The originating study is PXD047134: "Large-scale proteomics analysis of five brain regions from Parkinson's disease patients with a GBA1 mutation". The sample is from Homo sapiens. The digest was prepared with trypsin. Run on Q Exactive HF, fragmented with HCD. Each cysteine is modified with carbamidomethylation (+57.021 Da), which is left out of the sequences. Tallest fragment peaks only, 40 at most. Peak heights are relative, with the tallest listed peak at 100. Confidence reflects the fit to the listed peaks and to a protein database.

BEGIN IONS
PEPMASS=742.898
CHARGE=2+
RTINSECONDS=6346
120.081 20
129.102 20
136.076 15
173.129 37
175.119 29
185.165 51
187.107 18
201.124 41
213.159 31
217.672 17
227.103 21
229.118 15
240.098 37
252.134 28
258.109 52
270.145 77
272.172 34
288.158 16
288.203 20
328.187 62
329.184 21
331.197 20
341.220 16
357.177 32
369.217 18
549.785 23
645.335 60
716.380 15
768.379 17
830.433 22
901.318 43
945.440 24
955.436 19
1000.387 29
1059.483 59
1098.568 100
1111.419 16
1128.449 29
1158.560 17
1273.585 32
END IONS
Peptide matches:
- LSSVPEIAEVEPSK, 0.75
Precursor neutral mass: 1483.781 Da
What each peak is:
ion	m/z
y10+	1098.57
b3-H2O+	270.15
b2+	201.12
a2+	173.13
y10++	549.79
y1-H2O+	129.10
y3+	331.20
b4-H2O+	369.22
b3+	288.16